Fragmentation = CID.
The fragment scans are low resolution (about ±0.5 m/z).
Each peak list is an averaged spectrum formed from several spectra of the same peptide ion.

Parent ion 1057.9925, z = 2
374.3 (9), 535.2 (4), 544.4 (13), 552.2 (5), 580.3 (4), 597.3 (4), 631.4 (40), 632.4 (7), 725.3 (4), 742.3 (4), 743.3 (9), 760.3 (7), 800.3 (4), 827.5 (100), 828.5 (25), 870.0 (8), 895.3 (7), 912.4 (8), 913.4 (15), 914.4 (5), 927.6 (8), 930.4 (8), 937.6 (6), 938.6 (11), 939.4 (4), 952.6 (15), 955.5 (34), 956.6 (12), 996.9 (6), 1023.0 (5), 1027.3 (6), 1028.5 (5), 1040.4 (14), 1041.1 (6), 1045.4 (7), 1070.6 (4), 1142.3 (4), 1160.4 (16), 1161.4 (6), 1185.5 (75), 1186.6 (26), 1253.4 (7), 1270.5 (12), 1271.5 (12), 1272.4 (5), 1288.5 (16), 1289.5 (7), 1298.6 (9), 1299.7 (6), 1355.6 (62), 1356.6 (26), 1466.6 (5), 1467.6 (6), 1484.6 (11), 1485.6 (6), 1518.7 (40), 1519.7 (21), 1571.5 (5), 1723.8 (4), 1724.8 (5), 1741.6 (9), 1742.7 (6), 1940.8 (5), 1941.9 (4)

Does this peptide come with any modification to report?
No.

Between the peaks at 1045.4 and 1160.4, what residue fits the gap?
The difference is 115.0, which corresponds to aspartate (D), residue mass 115.0.

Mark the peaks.
374.3 y4; 544.4 y6 +GL; 631.4 y7 +S; 827.5 y9 +PV; 955.5 y10 +Q; 1070.6 y11 +D; 1185.5 y12 +D; 1298.6 y13 +I; 1355.6 y14 +G; 1518.7 y15 +Y; 870.0 y17++ +GY; 927.6 y18++ +D; 597.3 b5; 760.3 b6 +Y; 930.4 b8 +GI; 1045.4 b9 +D; 1160.4 b10 +D; 1288.5 b11 +Q; 1484.6 b13 +PV; 1571.5 b14 +S; 1741.6 b16 +GL; 1940.8 b19 +GAA; 937.6 y10-H2O; 938.6 y10-NH3; 580.3 b5-NH3; 742.3 b6-H2O; 743.3 b6-NH3; 800.3 b7-NH3; 912.4 b8-H2O; 913.4 b8-NH3; 1027.3 b9-H2O; 1142.3 b10-H2O; 1270.5 b11-H2O; 1466.6 b13-H2O; 1467.6 b13-NH3; 1723.8 b16-H2O; 632.4 y7 13C; 828.5 y9 13C; 914.4 b8-NH3 13C; 939.4 y10-NH3 13C; 956.6 y10 13C; 1161.4 b10 13C; 1186.6 y12 13C; 1289.5 b11 13C; 1299.7 y13 13C; 1356.6 y14 13C; 1485.6 b13 13C; 1519.7 y15 13C; 1742.7 b16 13C; 1941.9 b19 13C

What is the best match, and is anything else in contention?
FNDGYYGIDDQPVSGLGAAR
How sure: 0.99